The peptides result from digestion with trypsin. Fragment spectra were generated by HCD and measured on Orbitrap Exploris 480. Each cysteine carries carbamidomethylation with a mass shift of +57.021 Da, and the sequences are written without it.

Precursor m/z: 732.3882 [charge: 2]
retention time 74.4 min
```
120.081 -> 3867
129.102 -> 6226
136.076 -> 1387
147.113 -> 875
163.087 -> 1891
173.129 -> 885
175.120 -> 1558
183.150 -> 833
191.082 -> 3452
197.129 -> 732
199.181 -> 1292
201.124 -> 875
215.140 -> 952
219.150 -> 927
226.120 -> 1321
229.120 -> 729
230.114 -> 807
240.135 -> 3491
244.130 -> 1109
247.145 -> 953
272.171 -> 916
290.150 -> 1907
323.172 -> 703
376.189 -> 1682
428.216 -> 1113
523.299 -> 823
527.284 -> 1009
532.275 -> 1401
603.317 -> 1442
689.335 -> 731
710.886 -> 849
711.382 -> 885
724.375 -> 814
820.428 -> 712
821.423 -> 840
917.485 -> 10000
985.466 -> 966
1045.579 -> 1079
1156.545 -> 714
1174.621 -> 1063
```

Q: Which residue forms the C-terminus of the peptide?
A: Arginine, symbol R.

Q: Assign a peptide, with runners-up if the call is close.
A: [Carbamyl]-FVEKPVEFVGNR
Assignment confidence: strong, 85%

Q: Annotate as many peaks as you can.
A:
  120.08 imm(F)
  163.09 a1
  175.12 y1
  191.08 b1
  197.13 internal PV
  201.12 internal VE-CO
  219.15 internal FV-CO
  229.12 internal VE
  247.15 internal FV
  290.15 b2
  376.19 internal VEF
  428.22 b7-NH3^2
  523.30 y9^2
  820.43 y7
  917.49 y8
  1045.58 y9
  1174.62 y10

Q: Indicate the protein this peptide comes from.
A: Mannose-1-phosphate guanyltransferase (MPG1, A0ABP0B191, Sporothrix eucalyptigena), residues 160 to 171 (other genes whose proteins hold it: 1).

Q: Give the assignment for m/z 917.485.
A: At m/z 917.485: y8, corresponding to the last 8 residues (PVEFVGNR), charge 1+.

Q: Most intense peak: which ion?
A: The peak at m/z 917.485 belongs to y8, i.e. the last 8 residues (PVEFVGNR), charge 1+.

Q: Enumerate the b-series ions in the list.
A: b1 and b2.